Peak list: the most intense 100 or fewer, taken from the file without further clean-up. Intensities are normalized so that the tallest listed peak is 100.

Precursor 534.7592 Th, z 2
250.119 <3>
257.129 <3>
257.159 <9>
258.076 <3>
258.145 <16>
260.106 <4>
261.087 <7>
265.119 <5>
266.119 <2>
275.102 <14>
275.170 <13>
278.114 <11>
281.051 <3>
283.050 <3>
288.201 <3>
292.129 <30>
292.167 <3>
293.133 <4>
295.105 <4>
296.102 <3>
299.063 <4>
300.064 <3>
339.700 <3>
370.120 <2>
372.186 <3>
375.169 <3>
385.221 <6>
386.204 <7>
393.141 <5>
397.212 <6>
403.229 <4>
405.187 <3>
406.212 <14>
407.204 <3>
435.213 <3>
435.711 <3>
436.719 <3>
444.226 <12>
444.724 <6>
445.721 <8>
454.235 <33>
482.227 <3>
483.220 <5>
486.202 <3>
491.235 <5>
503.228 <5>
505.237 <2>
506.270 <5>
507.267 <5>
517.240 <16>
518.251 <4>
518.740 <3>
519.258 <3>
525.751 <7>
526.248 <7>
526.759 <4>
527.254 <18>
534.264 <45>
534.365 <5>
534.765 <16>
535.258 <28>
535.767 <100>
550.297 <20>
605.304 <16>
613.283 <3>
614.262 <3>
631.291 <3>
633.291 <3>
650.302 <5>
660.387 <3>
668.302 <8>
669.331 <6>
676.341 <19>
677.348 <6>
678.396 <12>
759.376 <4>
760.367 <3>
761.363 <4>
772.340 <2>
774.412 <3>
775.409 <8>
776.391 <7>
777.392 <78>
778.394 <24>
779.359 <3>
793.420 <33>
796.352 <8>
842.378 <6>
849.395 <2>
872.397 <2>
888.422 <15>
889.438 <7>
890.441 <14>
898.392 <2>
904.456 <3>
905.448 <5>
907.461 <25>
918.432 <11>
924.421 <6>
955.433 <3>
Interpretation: YQTAAQMQK (firm, 99%)
Formula: C45H73N13O15S
Error: -2.9 ppm
Neutral mass: 1067.504 Da
Stretches of unproven order: A5-Q6, Q8-K9
Fragment matches: 777.39 y7 | 292.13 b2 | 778.39 y7 M+1 | 676.34 y6 | 517.24 b5-H2O | 605.30 y5 | 258.15 y2-NH3 | 888.42 y8-NH3 | 275.10 b2-NH3 | 406.21 y3 | 275.17 y2 | 444.23 y8-H2O(2+) | 257.16 y2-H2O | 526.25 p-NH3(2+) | 525.75 p-H2O(2+) | 444.72 y8-H2O(2+) M+1 | 677.35 y6 M+1 | 905.45 y8 | 293.13 b2 M+1 | 759.38 y7-H2O | 760.37 y7-NH3 | 372.19 int(QTAA) | 375.17 b3-H2O

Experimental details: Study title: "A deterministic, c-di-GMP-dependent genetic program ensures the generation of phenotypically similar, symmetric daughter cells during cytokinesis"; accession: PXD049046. Origin (species): Myxococcus xanthus. Experimental condition: material: cells; treatment: biotin 100 µM and cephalexin 35 µg/ml; time: 4 h; medium: 1% CTT liquid medium; extract: streptavidin enrichment of biotinylated proteins, on-bead tryptic digest. Proteolysis: trypsin. Acquisition: HCD on Orbitrap Exploris 480.